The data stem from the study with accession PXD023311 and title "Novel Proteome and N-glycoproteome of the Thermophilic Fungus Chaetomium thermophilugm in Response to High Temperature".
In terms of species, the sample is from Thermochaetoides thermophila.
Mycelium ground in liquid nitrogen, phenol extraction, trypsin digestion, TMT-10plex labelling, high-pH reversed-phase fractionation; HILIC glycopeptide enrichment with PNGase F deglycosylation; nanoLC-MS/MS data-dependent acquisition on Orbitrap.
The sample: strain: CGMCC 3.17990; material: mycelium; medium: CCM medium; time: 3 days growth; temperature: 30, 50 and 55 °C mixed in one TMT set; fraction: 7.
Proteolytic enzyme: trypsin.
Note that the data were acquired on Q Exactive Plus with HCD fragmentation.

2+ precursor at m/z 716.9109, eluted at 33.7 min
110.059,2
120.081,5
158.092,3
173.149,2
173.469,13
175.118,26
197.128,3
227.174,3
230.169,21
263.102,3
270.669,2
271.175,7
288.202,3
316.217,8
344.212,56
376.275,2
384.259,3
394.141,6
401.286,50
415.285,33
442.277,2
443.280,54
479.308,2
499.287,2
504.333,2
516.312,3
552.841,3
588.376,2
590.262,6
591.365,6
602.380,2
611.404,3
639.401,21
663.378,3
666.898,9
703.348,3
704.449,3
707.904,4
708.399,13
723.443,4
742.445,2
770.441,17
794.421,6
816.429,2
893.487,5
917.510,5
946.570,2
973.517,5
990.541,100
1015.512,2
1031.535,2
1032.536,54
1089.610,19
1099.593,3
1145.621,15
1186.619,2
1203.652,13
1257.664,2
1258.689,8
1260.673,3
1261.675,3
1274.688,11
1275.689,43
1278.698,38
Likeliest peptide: (tmt)-NVPVMFDLLR
Probability: 0.99
Mods: a TMT 6/10/11-plex tag on the N-terminus
Chemical formula: C63[13C]4H110N15[15N]O16S
Calculated mass: 1431.8111 Da
Mass error: -2.7 ppm
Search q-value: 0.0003
From protein: Presequence protease, mitochondrial (CTHT_0066280, G0SGG8)
Species: Chaetomium thermophilum
Precursor neutral mass: 1431.807 Da
Labelled peaks: 990.541 -> y_8, 344.212 -> b_1, 1032.536 -> b_7, 443.280 -> b_2, 401.286 -> y_3, 415.285 -> a_2, 175.118 -> y_1, 230.169 -> whole tag, 639.401 -> b_4, 1089.610 -> y_9, 770.441 -> b_5, 1145.621 -> b_8, 708.399 -> parent-NH3^2, 316.217 -> a_1, 271.175 -> y_2-NH3, 590.262 -> PVMFD internal, 394.141 -> MFD internal, 794.421 -> y_6, 120.081 -> imm. F, 973.517 -> y_8-NH3, 893.487 -> y_7, 917.510 -> b_6, 707.904 -> parent-H2O^2, 158.092 -> y_1-NH3, 611.404 -> a_4, 288.202 -> y_2, 663.378 -> y_5, 703.348 -> PVMFDL internal, 516.312 -> y_4, 384.259 -> y_3-NH3, 197.128 -> VP internal, 263.102 -> FD internal, 227.174 -> LL internal, 1015.512 -> b_7-NH3, 742.445 -> a_5, 499.287 -> y_4-NH3